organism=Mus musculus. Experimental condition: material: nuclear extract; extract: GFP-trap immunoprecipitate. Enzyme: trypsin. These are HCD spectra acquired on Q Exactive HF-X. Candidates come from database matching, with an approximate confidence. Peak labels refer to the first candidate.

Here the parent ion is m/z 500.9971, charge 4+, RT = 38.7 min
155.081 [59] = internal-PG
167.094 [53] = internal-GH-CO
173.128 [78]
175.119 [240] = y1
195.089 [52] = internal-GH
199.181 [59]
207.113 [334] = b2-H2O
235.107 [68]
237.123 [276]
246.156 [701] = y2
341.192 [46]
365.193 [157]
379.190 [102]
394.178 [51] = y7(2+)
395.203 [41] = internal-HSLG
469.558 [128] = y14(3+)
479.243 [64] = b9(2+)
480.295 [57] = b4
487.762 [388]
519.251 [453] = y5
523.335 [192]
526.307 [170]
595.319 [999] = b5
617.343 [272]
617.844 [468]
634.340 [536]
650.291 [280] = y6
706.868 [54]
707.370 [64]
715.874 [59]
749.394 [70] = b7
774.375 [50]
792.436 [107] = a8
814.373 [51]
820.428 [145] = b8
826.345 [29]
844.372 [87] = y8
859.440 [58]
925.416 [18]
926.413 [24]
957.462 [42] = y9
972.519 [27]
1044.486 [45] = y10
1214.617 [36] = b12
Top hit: (-17.03)-QIVRDPGAHSLGHMGTDAR (99%)
Elemental formula: C83H133N29O27S
Theoretical neutral mass: 1999.9646 Da
Error: -2.7 ppm
Explained intensity: 55%
Cleavages seen: 12 of 18
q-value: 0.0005
Source protein: Transcription factor 20 (Tcf20, Q9EPQ8)
Location: 904-922
Species: Mus musculus
Observed mass: 1999.959 Da